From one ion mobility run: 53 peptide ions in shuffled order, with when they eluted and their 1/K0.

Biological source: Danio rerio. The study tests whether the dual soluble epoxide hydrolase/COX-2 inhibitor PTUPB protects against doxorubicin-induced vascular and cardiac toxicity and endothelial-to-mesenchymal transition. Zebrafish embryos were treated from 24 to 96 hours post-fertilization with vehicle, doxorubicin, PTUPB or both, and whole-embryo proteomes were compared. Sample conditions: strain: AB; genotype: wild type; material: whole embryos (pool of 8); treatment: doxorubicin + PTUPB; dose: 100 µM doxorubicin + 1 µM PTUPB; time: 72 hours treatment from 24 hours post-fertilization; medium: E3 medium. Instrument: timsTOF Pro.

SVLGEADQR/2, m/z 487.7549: 24.0 min, 1/K0 0.797
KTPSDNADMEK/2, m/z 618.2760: 19.4 min, 1/K0 0.877
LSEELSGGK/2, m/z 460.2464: 22.6 min, 1/K0 0.760
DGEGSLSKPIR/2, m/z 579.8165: 23.4 min, 1/K0 0.870
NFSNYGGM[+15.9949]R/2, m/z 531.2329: 22.8 min, 1/K0 0.802
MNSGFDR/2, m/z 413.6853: 21.0 min, 1/K0 0.722
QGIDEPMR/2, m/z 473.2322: 24.9 min, 1/K0 0.809
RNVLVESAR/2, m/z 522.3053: 23.3 min, 1/K0 0.832
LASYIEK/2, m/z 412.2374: 26.9 min, 1/K0 0.722
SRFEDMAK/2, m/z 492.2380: 23.0 min, 1/K0 0.804
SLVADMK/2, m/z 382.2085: 27.6 min, 1/K0 0.725
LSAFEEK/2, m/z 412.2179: 25.6 min, 1/K0 0.750
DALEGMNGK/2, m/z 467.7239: 23.7 min, 1/K0 0.765
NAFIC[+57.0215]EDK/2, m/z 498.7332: 26.1 min, 1/K0 0.786
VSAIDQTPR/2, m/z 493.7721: 23.2 min, 1/K0 0.817
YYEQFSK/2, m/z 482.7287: 25.2 min, 1/K0 0.813
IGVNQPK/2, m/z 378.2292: 20.8 min, 1/K0 0.713
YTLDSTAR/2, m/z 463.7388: 23.9 min, 1/K0 0.784
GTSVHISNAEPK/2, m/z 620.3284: 22.8 min, 1/K0 0.887
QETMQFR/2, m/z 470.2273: 25.9 min, 1/K0 0.795
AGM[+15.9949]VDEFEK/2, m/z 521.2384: 24.6 min, 1/K0 0.804
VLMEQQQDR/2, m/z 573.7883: 22.7 min, 1/K0 0.838
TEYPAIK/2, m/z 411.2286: 26.2 min, 1/K0 0.795
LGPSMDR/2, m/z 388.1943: 23.9 min, 1/K0 0.725
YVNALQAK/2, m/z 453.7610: 25.1 min, 1/K0 0.773
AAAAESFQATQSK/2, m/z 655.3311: 23.2 min, 1/K0 0.884
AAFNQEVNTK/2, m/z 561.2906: 23.9 min, 1/K0 0.852
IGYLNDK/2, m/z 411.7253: 26.4 min, 1/K0 0.743
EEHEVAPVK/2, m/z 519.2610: 19.6 min, 1/K0 0.809
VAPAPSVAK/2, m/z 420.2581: 21.9 min, 1/K0 0.739
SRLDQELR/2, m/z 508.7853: 24.2 min, 1/K0 0.830
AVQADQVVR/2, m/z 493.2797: 23.6 min, 1/K0 0.811
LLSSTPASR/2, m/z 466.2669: 23.2 min, 1/K0 0.801
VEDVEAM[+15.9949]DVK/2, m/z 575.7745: 23.1 min, 1/K0 0.884
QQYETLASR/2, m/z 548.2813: 24.3 min, 1/K0 0.838
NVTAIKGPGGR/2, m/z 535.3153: 22.3 min, 1/K0 0.820
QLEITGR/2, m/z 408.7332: 25.8 min, 1/K0 0.759
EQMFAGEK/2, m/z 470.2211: 24.6 min, 1/K0 0.781
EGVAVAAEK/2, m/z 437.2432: 21.7 min, 1/K0 0.769
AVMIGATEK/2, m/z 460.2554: 26.2 min, 1/K0 0.776
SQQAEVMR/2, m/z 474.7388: 20.0 min, 1/K0 0.786
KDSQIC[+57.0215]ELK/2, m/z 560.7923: 22.5 min, 1/K0 0.850
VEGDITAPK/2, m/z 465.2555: 23.6 min, 1/K0 0.783
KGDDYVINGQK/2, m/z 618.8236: 22.5 min, 1/K0 0.907
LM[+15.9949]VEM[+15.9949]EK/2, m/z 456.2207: 21.1 min, 1/K0 0.764
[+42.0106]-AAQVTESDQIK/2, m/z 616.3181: 34.1 min, 1/K0 0.901
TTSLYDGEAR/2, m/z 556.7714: 24.5 min, 1/K0 0.836
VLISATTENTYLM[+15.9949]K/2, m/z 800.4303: 35.6 min, 1/K0 1.026
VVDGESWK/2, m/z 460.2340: 25.0 min, 1/K0 0.761
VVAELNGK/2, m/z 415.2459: 23.0 min, 1/K0 0.729
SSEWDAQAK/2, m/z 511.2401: 22.2 min, 1/K0 0.796
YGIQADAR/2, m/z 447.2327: 23.7 min, 1/K0 0.777
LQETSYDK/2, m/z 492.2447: 19.8 min, 1/K0 0.798